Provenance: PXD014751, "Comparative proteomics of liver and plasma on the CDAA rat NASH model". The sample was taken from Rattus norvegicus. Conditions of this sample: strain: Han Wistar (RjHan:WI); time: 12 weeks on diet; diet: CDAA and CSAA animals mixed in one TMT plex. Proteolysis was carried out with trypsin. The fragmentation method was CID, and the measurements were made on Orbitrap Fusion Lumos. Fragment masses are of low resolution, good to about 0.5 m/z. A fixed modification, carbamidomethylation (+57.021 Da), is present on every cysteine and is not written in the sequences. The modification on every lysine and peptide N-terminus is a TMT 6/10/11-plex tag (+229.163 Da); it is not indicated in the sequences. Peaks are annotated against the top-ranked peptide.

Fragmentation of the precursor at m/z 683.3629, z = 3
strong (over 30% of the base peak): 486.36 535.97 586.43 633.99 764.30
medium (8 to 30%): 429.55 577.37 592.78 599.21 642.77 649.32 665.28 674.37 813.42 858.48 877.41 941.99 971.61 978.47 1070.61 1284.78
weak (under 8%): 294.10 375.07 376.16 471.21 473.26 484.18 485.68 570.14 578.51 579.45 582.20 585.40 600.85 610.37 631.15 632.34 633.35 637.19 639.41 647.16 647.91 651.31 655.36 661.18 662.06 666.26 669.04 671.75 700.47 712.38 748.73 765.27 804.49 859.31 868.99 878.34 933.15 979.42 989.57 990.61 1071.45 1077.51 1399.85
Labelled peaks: y2 (294.10); b7 2+ (486.36); b8 2+ (535.97); b9-H2O 2+ (577.37); b9 2+ (586.43); b10-H2O 2+ (633.99); b10 2+ (642.77); y5 (649.32); y6 (764.30); y6 13C (765.27); b13-H2O 2+ (804.49); b13 2+ (813.42); b6 (858.48); b14-H2O 2+ (868.99); y7 (877.41); y7 13C (878.34); b15-H2O 2+ (933.15); b15 2+ (941.99); b7 (971.61); y8 (978.47); y8 13C (979.42); b8 (1070.61); b8 13C (1071.45); y9 (1077.51); b10 (1284.78); b11 (1399.85)
Candidates, best first:
- VVFGPELVTLDPEEQF 0.99
Modified residues: only the fixed ones | Molecular formula: C93[13C]4H147N18[15N]O29 | Theoretical neutral mass: 2047.0717 Da | Intensity explained: 72% | Backbone bonds with an ion: 9 of 15 | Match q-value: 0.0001 | From protein: Major vault protein (Mvp, Q62667) | Position in protein: 480-495 | Species: Rattus norvegicus